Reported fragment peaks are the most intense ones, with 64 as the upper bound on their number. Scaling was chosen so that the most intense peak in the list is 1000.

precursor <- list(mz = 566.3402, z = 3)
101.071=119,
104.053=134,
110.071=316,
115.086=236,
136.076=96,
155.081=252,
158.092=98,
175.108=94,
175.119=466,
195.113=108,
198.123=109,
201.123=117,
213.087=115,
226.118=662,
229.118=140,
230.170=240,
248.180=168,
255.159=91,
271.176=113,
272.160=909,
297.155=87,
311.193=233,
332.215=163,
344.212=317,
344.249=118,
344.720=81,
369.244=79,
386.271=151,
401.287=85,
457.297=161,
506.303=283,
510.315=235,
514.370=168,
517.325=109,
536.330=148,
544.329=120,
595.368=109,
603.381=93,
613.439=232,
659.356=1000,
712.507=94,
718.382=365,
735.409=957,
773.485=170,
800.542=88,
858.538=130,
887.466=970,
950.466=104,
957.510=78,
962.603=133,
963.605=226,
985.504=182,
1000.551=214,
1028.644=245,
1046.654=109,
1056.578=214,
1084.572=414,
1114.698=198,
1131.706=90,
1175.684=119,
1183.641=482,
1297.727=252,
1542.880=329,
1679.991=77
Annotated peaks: 175.119 = y1 | 401.287 = y3 | 514.370 = y4 | 613.439 = y5 | 712.507 = y6 | 962.603 = y8 | 386.271 = b1 | 735.409 = b4 | 985.504 = b6 | 1084.572 = b7 | 1183.641 = b8 | 158.092 = y1-NH3 | 271.176 = y2-NH3 | 506.303 = b2-NH3 | 718.382 = b4-NH3 | 957.510 = a6 | 1056.578 = a7 | 110.071 = imm. H | 136.076 = imm. Y | 230.170 = intact tag
Best hit: (tmt)-RHPDYSVVLLLR
Match confidence: 0.99
Mods: a TMT 6/10/11-plex tag on the N-terminus; Theoretical neutral mass: 1695.9987 Da; Share of listed intensity explained: 35%; Bond coverage: 7 of 11; Taxon: Homo sapiens; Precursor neutral mass: 1695.999 Da; Order taken from the database: H2-D4, Y5-S6

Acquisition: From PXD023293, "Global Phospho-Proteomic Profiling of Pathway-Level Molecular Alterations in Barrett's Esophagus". The sample originates from Homo sapiens. Pilot study mapping proteome and phosphoproteome changes in Barrett's esophagus lesions versus paired adjacent normal squamous tissue and biopsies from non-Barrett's patients. Two cohorts of ten biopsies each (discovery, deeply fractionated; validation, shallow) were TMT-multiplexed, with phosphopeptide enrichment. Sample details: material: esophageal biopsy; multiplexed: Barrett's esophagus, paired adjacent normal and non-Barrett's control biopsies. Proteolysis was carried out with trypsin. Run on Q Exactive HF-X. Charge deconvolution was applied to those fragments whose charge was readable.